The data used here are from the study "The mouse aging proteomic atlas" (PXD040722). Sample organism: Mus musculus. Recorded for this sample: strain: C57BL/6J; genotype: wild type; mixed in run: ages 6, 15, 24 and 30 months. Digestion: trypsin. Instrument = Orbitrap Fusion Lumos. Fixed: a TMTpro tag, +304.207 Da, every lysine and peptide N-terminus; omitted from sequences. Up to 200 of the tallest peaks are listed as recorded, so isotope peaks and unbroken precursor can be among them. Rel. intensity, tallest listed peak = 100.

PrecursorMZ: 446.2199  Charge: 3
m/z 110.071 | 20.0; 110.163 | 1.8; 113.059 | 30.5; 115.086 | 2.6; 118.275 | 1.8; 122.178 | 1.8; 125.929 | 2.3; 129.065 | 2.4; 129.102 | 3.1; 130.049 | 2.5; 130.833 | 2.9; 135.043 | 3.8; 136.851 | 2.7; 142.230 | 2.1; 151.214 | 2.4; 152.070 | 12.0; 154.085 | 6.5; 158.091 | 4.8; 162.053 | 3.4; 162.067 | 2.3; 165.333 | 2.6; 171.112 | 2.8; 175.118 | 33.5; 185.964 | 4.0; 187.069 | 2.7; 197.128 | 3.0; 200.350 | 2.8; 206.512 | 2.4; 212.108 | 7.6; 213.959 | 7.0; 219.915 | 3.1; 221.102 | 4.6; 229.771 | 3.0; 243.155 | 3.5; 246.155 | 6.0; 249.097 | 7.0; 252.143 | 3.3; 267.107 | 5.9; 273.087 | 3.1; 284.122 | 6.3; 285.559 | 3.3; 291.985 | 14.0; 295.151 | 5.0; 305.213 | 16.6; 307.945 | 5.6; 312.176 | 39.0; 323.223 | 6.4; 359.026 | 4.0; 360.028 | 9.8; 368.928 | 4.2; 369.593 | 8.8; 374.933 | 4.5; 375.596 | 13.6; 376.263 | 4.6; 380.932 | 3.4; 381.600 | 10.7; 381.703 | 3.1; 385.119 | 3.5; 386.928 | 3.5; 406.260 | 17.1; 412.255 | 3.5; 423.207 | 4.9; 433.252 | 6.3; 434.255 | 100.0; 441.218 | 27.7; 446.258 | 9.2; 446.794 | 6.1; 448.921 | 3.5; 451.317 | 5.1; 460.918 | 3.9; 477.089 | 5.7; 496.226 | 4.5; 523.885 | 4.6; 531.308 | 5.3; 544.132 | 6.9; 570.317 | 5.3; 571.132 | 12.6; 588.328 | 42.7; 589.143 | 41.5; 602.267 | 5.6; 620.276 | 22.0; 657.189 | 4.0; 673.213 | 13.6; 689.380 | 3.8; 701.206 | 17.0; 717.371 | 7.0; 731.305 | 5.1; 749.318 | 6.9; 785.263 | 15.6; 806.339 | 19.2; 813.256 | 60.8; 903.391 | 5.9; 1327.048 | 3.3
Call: no peptide assigned
Precursor neutral mass: 1335.638 Da